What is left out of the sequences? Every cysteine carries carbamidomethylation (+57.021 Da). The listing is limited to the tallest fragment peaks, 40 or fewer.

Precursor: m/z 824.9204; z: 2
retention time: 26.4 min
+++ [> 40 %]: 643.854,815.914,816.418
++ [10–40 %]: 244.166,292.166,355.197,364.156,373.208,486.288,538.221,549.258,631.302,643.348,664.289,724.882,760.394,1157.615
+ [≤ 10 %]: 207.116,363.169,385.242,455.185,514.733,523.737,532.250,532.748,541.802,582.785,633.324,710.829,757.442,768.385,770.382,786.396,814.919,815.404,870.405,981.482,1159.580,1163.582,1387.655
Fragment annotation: 244.166 y2+, 373.208 y3+, 486.288 y4+, 757.442 y7+, 1157.615 y11+, 643.348 y12++, 724.882 y13++, 760.394 y14++, 364.156 b3+, 549.258 b5+, 664.289 b6+, 532.748 b10++, 355.197 y3-H2O+, 532.250 b5-NH3+, 523.737 b10-H2O++, 1387.655 b13-H2O+, 815.914 parent-H2O++, 816.418 parent-NH3++, 292.166 YK internal, 385.242 TAVL internal, 643.854 y12++ iso1
Candidate: EAYKGDLDTAVLEPK
Assignment confidence: 99%
Modifications: none | Molecular formula: C73H117N17O26 | Monoisotopic mass: 1647.8356 Da | Precursor mass error: -5.6 ppm | Intensity explained: 80% | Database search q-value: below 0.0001 | Precursor neutral mass: 1647.826 Da | Order not shown by the fragments: L7-D8, T9-A10, P14-K15

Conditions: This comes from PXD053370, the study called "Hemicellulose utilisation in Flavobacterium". The origin of the sample is Flavobacterium sp. F52. Recorded for this sample: strain: DSM2064 (UW101); material: whole cells; medium: minimal A medium with glucose. Enzyme: trypsin. The instrument used was Orbitrap Fusion.